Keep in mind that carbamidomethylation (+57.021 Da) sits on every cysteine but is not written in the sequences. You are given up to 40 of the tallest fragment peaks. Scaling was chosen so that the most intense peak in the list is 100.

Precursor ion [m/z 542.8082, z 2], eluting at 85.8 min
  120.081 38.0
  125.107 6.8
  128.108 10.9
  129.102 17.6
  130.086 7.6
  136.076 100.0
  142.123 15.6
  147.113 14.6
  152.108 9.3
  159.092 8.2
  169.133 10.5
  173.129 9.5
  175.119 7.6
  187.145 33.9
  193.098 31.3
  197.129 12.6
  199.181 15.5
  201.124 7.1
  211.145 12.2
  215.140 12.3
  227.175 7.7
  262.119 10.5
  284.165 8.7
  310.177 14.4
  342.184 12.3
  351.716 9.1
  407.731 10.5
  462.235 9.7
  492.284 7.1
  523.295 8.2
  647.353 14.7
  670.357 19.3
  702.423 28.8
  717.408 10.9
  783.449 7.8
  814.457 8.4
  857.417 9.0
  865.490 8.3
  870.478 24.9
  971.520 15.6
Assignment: LTSLFNVYK - 99%
Molecular formula: C52H81N11O14
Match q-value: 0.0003
Organism: Bombyx mori
Fragment ions: 147.113 -> y1 +K, 310.177 -> y2 +Y, 523.295 -> y4 +NV, 670.357 -> y5 +F, 783.449 -> y6 +L, 870.478 -> y7 +S, 971.520 -> y8 +T, 215.140 -> b2 +LT, 129.102 -> y1-H2O, 130.086 -> y1-NH3, 197.129 -> b2-H2O, 284.165 -> b3-H2O, 187.145 -> a2, 173.129 -> internal SL-CO, 201.124 -> internal SL, 262.119 -> internal FN, 462.235 -> internal SLFN, 120.081 -> imm. F, 136.076 -> imm. Y

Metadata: Organism: Bombyx mori. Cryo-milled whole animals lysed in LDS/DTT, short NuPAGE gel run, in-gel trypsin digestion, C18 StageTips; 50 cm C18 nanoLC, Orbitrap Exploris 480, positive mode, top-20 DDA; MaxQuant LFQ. The sample: material: whole animal; time: pupa, day 3 post-pupation; stage: pupa. The peptides come from proteins digested with trypsin. Data were collected with HCD fragmentation on Orbitrap Exploris 480.